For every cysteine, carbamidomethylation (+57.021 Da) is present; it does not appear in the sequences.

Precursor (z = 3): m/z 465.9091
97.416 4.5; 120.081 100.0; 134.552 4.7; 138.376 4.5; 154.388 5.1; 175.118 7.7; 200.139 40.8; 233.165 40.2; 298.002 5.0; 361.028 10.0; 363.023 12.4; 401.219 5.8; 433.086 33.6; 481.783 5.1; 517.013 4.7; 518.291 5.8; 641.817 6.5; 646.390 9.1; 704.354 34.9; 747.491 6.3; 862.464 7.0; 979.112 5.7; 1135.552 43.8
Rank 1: IFSDASEKEITR (prob. 99%)
Modified residues: none | Formula: C60H98N16O22 | Error: +0.9 ppm | Intensity explained: 55% | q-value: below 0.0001 | From protein: Thiamine thiazole synthase (thi4, A0A060HED3) | Organism: Nitrososphaera viennensis | Residues whose order the peaks leave open: S3-A5, S6-E7, E9-T11
Fragment assignments:
m/z 120.081: imm(F)
m/z 175.118: y1
m/z 233.165: a2
m/z 518.291: y4
m/z 641.817: y11 2+
m/z 646.390: y5
m/z 862.464: y7
m/z 1135.552: y10

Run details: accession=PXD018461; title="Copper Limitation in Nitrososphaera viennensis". Sample: Nitrososphaera viennensis EN76. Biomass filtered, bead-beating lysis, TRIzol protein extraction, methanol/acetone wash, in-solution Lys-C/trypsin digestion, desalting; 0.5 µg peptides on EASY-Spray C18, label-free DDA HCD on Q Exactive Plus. Sample details: strain: EN76; material: cells; treatment: copper limitation (TETA chelator); time: 13 days; extract: TRIzol protein extract. Enzymatic digestion was performed using trypsin. For these measurements the instrument was Q Exactive Plus. Fragments with a clear isotope pattern were recalculated as singly charged ions.